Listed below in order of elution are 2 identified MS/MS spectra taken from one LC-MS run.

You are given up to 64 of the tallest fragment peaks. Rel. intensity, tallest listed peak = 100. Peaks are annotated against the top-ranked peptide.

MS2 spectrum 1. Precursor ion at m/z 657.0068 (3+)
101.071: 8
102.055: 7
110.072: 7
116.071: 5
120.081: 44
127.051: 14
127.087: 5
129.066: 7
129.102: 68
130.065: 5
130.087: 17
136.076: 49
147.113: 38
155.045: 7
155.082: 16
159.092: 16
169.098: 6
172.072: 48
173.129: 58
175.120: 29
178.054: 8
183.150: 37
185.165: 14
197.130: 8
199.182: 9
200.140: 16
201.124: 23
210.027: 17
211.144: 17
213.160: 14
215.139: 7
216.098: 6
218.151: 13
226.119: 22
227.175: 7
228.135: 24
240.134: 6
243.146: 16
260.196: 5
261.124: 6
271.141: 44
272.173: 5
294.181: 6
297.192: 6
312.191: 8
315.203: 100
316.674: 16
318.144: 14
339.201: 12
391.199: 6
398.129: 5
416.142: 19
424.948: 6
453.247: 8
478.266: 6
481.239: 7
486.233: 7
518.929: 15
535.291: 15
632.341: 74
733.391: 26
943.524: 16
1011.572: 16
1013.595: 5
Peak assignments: 101.071 (internal-GA-CO), 127.087 (internal-PG-CO), 129.066 (internal-GA), 129.102 (y1-H2O), 130.087 (y1-NH3), 136.076 (Y immonium), 147.113 (y1), 155.045 (b2-NH3), 155.082 (internal-PG), 169.098 (internal-PA), 172.072 (b2), 183.150 (internal-PL-CO), 185.165 (internal-VL-CO), 197.130 (internal-LT-H2O), 200.140 (y2-H2O), 201.124 (y2-NH3), 211.144 (internal-PL), 213.160 (internal-VL), 215.139 (internal-LT), 218.151 (y2), 228.135 (internal-LN), 243.146 (a3), 261.124 (internal-YP), 271.141 (b3), 294.181 (internal-PLT-H2O), 297.192 (y3-H2O), 312.191 (internal-PLT), 315.203 (y3), 316.674 (y6²⁺), 318.144 (internal-PGY), 478.266 (y4), 481.239 (b5-NH3), 486.233 (internal-PGYPA), 535.291 (y5), 632.341 (y6), 733.391 (y7), 943.524 (y9)
Match: GNVLNLN[+0.9840]GAGDPLTPGYPAK
Estimated confidence: probable
Other contenders: GNVLN[+0.9840]LNGAGDPLTPGYPAK (unlikely)
The fragments leave the site open.
PTMs: deamidation on N7; Molecular formula: C87H137N23O29; Source protein: N-acetylated-alpha-linked acidic dipeptidase 2 (NAALAD2, Q9Y3Q0); Position in protein: 246-265

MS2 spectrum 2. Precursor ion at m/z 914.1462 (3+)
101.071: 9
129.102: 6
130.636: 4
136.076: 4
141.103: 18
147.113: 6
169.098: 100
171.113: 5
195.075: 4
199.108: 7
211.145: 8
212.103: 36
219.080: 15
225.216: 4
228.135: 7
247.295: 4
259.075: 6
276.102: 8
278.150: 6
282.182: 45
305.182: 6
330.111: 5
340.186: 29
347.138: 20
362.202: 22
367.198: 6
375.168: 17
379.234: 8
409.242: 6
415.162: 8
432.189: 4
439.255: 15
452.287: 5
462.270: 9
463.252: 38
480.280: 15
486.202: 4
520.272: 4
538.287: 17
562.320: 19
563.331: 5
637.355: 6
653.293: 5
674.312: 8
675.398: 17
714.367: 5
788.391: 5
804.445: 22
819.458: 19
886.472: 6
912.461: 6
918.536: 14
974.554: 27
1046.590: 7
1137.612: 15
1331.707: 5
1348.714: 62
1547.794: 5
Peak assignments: 101.071 (Q immonium), 129.102 (y1-H2O), 136.076 (Y immonium), 141.103 (a2), 147.113 (y1), 169.098 (b2), 171.113 (internal-GL), 199.108 (internal-PT), 211.145 (internal-IP), 212.103 (internal-PN), 219.080 (internal-M[+15.9949]A), 228.135 (internal-VQ), 276.102 (internal-QM[+15.9949]), 282.182 (b3), 305.182 (y3), 340.186 (internal-PLE), 347.138 (internal-QM[+15.9949]A), 362.202 (y4), 375.168 (internal-VQM[+15.9949]), 379.234 (b4), 409.242 (internal-IPTP), 432.189 (internal-PNYG), 439.255 (internal-PLEV), 452.287 (a5), 462.270 (b5-H2O), 463.252 (y5), 480.280 (b5), 538.287 (internal-PTPLE), 562.320 (y6), 637.355 (internal-PTPLEV), 674.312 (internal-PNYGLE), 675.398 (y7), 804.445 (y8), 819.458 (b8), 918.536 (b9), 974.554 (y10), 1046.590 (b10), 1137.612 (y11), 1348.714 (y13), 1547.794 (y15)
Match: PAIPTPLEVQM[+15.9949]AQPNYGLELVTGSAK
Estimated confidence: confident
Other contenders: none
PTMs: oxidation on M11; Molecular formula: C122H198N30O39S; Source protein: Cilia- and flagella-associated protein 61 (CFAP61, Q8NHU2); Position in protein: 1057-1082

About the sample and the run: Sample organism: Homo sapiens. The sample: material: ejaculated spermatozoa. Cleaved with trypsin. Fragmentation by HCD.